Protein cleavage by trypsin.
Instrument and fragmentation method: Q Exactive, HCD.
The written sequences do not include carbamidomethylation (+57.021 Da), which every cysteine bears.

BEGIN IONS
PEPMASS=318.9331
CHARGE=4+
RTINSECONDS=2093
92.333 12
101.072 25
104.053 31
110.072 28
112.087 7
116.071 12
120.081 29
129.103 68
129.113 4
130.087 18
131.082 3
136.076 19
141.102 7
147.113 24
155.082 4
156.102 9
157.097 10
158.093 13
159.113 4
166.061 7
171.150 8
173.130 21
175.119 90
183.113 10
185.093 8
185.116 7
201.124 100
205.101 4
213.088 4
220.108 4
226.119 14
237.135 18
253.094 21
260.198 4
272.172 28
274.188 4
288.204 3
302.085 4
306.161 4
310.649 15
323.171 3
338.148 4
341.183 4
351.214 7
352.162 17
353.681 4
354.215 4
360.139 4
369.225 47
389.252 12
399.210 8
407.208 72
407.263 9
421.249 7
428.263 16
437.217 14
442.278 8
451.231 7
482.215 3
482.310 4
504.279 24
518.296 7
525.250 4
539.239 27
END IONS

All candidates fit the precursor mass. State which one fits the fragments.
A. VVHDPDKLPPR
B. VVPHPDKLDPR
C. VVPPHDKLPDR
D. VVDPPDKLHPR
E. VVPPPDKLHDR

Candidate A.

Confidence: firm, 99%
Identified fragments: y1 (175.119); y3 (369.225); H immonium (110.072); y2 (272.172); internal VHD (352.162); b4^2+ (226.119); y1-NH3 (158.093); a2 (171.150); b4 (451.231); R-NH3 immonium (112.087); y3-H2O (351.214); y3^2+ (185.116); y4 (482.310); internal PDK (341.183); R immonium (129.113); y6-H2O^2+ (354.215)